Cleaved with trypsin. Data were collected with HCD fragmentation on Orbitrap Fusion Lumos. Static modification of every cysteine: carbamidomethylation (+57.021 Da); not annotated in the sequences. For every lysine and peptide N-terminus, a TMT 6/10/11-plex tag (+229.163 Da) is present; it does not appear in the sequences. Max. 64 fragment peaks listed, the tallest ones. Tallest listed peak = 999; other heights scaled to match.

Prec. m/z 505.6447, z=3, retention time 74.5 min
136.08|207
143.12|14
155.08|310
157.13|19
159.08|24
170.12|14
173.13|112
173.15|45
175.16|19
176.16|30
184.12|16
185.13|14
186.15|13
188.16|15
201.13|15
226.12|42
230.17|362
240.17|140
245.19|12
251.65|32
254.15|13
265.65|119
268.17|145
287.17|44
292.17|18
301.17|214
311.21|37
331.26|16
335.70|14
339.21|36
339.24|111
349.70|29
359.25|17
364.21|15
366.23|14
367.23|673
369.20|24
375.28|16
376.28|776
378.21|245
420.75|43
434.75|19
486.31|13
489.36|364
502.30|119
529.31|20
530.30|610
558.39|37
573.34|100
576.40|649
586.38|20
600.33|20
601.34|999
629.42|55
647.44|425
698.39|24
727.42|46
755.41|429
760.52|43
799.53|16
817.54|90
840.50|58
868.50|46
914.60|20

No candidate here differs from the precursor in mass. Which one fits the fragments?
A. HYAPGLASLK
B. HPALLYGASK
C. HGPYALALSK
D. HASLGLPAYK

Which one? A, HYAPGLASLK. For the b and y ions, the match counts are 20 for A, 4 for B, 10 for C and 3 for D.

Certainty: high, 99%
Labelled peaks:
b3: 601.34
y1: 376.28
b1: 367.23
y3: 576.40
b2: 530.30
b5: 755.41
y4: 647.44
y2: 489.36
whole tag: 230.17
int(PG): 155.08
b5++: 378.21
b3++: 301.17
Imm-Y: 136.08
int(PGL): 268.17
a2: 502.30
b2++: 265.65
int(SL-CO): 173.13
a1: 339.24
a3: 573.34
y6: 817.54
a6: 840.50
y4-H2O: 629.42
b6: 868.50
a5: 727.42
y5: 760.52
int(APG): 226.12
y3-H2O: 558.39
int(APGL): 339.21
b4++: 349.70
int(AS): 159.08
b4: 698.39
b5-H2O++: 369.20
y7: 914.60
int(LA-CO): 157.13
b6++: 434.75
b3-H2O++: 292.17
y1-NH3: 359.25
y6-H2O: 799.53
b1++: 184.12
int(SL): 201.13
int(LA): 185.13
y2++: 245.19